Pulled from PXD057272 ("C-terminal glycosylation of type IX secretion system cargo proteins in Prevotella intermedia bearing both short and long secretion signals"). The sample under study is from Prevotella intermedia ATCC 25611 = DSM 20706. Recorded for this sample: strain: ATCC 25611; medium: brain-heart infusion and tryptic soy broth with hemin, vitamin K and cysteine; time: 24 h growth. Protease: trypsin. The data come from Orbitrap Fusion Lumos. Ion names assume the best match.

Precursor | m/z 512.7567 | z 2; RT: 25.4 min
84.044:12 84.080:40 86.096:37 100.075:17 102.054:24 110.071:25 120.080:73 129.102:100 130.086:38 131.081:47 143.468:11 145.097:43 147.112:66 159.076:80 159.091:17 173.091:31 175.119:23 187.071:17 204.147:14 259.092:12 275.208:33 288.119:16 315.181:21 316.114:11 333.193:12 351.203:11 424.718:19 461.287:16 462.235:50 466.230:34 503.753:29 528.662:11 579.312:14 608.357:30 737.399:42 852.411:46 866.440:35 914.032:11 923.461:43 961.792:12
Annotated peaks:
147.112  y1 +K
275.208  y2 +K
461.287  y3 +W
608.357  y4 +F
737.399  y5 +E
866.440  y6 +E
923.461  y7 +G
462.235  y7^2+
159.076  b2 +TG
288.119  b3 +E
129.102  y1-H2O
130.086  y1-NH3
424.718  y6-H2O^2+
131.081  a2
503.753  prec-H2O^2+
187.071  internal GE
259.092  internal EE
315.181  internal WK
316.114  internal GEE
84.044  imm. E-H2O
84.080  imm. K-NH3
102.054  imm. E
120.080  imm. F
159.091  imm. W
First choice: TGEEFWKK 99%
Formula: C48H69N11O14
Calculated monoisotopic mass: 1023.5025 Da
Error: -3.6 ppm
Precursor neutral mass: 1023.499 Da
Order not shown by the fragments: none